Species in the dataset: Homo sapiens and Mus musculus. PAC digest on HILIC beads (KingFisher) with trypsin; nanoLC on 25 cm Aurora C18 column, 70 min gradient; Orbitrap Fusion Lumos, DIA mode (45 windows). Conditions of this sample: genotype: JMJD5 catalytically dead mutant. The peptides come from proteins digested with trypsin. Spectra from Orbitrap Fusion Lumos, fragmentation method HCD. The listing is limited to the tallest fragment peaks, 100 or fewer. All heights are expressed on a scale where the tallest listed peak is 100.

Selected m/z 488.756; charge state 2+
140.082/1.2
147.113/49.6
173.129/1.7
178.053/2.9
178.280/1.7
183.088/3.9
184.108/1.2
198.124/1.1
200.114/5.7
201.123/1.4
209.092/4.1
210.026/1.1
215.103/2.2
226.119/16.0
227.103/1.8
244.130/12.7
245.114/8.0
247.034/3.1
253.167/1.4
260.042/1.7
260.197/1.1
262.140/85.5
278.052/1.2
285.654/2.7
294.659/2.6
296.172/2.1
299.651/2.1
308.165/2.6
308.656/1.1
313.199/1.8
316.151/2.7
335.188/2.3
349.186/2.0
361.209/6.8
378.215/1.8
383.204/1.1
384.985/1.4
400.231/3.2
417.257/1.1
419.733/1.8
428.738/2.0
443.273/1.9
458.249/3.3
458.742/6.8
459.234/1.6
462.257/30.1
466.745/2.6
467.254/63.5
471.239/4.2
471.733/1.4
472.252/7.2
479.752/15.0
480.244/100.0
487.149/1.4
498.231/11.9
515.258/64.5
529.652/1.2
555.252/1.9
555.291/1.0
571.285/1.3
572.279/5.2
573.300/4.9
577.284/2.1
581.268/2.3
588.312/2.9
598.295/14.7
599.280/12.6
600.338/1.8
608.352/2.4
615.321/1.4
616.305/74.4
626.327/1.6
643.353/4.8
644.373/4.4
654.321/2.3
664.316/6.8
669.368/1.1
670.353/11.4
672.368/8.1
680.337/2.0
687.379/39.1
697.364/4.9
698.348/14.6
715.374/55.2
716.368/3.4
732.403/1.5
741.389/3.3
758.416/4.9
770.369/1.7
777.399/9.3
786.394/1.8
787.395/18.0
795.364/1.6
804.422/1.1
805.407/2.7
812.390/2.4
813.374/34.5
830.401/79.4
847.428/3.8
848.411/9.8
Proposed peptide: (carb)-RLSDTVDK
Conf.: probable
PTMs: carbamylation on the N-terminus
Chemical formula: C39H69N13O16
Matched intensity: 74%
Bonds covered: 7 of 7
Identified fragments:
147.113 y(1)
173.129 internal LS-CO
200.114 b(1)
201.123 internal LS
215.103 internal VD
244.130 y(2)-H2O
245.114 y(2)-NH3
262.140 y(2)
296.172 b(2)-NH3
299.651 b(5)-H2O(2+)
308.656 b(5)(2+)
313.199 b(2)
316.151 internal LSD
349.186 b(6)-H2O(2+)
361.209 y(3)
383.204 b(3)-NH3
400.231 b(3)
462.257 y(4)
479.752 p-H2O(2+)
480.244 p-NH3(2+)
498.231 b(4)-NH3
515.258 b(4)
577.284 y(5)
588.312 a(5)
598.295 b(5)-H2O
599.280 b(5)-NH3
616.305 b(5)
664.316 y(6)
687.379 a(6)
697.364 b(6)-H2O
698.348 b(6)-NH3
715.374 b(6)
777.399 y(7)
812.390 b(7)-H2O
813.374 b(7)-NH3
830.401 b(7)